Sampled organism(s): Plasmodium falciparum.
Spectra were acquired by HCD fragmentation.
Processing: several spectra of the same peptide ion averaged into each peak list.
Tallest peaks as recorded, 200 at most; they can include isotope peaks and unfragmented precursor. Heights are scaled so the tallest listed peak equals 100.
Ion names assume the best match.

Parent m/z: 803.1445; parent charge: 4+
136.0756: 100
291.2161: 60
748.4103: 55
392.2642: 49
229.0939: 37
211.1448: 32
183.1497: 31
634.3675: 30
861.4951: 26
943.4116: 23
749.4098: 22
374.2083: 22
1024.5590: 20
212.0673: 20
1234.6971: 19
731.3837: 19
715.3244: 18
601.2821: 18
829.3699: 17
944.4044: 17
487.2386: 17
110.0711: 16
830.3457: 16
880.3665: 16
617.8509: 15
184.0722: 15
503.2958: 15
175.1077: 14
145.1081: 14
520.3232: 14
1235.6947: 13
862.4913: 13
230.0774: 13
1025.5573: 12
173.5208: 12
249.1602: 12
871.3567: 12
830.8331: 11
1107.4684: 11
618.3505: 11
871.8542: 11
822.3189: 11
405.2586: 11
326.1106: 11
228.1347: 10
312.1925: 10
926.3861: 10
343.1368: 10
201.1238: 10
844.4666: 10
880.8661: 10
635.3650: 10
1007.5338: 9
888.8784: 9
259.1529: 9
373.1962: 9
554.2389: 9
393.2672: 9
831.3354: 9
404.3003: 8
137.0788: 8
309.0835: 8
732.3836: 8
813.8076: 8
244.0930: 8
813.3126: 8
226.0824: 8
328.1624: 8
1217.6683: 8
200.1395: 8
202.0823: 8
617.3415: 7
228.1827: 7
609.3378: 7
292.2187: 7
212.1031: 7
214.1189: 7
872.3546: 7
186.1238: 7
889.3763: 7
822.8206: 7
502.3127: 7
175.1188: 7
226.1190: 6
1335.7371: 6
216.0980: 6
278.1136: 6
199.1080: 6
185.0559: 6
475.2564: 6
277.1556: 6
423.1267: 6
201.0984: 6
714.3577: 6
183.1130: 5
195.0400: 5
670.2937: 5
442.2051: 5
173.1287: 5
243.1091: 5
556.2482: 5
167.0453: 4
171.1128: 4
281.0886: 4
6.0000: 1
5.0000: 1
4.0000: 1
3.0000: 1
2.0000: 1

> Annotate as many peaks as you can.
291.2161,y1 +K[iTRAQ4plex]
392.2642,y2 +T
520.3232,y3 +Q
634.3675,y4 +N
748.4103,y5 +N
861.4951,y6 +I
1024.5590,y7 +Y
1234.6971,y9 +PL
617.8509,y9^2
1335.7371,y10 +T
259.1529,b1 +[iTRAQ4plex]-N
373.1962,b2 +N
487.2386,b3 +N
601.2821,b4 +N
715.3244,b5 +N
829.3699,b6 +N
943.4116,b7 +N
502.3127,y3-18
503.2958,y3-17
617.3415,y4-17
731.3837,y5-17
844.4666,y6-17
1007.5338,y7-17
1217.6683,y9-17
609.3378,y9-17^2
926.3861,b7-17
171.1128,internal TP-28
173.1287,internal VT-28
183.1130,internal VT-18
183.1497,internal PL-28
186.1238,internal NV-28
199.1080,internal TP
200.1395,internal IN-28
201.0984,internal NN-28
201.1238,internal VT
211.1448,internal PL
214.1189,internal NV
228.1347,internal IN
229.0939,internal NN
243.1091,internal NQ
249.1602,internal LY-28
277.1556,internal LY
278.1136,internal NY
312.1925,internal TPL
328.1624,internal NNV
343.1368,internal NNN
374.2083,internal PLY
442.2051,internal NNNV
475.2564,internal TPLY
136.0756,imm. Y
145.1081,cleaved tag
137.0788,imm. Y M+1
292.2187,y1 M+1
393.2672,y2 M+1
618.3505,y9^2 M+1
635.3650,y4 M+1
732.3836,y5-17 M+1
749.4098,y5 M+1
862.4913,y6 M+1
944.4044,b7 M+1
1025.5573,y7 M+1
1235.6947,y9 M+1

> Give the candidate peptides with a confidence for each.
[iTRAQ4plex]-NNNNNNNYNNNNNVVTPLYINNQTK[iTRAQ4plex]
Confidence: confident, 99%

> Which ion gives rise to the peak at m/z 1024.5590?
That's y7 at m/z 1024.5590, in other words the last 7 residues (YINNQTK), charge 1+.